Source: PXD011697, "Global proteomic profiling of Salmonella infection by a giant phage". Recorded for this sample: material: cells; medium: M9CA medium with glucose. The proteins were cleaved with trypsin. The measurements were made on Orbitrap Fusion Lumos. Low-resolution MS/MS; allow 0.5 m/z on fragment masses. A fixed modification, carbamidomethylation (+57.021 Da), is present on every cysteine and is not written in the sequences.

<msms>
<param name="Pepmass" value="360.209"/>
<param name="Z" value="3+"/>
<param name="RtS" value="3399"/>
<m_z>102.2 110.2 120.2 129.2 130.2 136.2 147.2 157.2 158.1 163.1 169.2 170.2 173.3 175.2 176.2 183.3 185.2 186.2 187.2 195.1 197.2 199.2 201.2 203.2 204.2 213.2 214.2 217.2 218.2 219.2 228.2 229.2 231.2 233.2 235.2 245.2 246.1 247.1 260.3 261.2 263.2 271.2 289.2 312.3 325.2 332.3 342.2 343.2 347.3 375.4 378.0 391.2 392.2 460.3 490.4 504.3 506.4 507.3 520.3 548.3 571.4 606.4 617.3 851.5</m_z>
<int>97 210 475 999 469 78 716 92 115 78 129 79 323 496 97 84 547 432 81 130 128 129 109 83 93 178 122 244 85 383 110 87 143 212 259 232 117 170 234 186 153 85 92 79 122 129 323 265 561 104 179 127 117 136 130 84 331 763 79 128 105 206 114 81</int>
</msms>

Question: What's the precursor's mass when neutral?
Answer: 1077.605 Da; that is (m/z − 1.00728) times 3.

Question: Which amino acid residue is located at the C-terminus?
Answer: The residue is lysine (K).

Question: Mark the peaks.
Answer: 147.2 y1 +K; 260.3 y2 +L; 347.3 y3 +S; 460.3 y4 +L; 851.5 y7 +FDE; 228.2 b2 +VK; 375.4 b3 +F; 129.2 y1-H2O; 490.4 b4 or y8++; 120.2 Imm-F

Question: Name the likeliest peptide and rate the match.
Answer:
1. VKFDELSLK - 99%

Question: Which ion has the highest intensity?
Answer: Peak at m/z 129.2, assigned y1-H2O: the last residue (K), charge 1+ after loss of water.

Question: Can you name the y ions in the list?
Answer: y1, y2, y3, y4 and y7.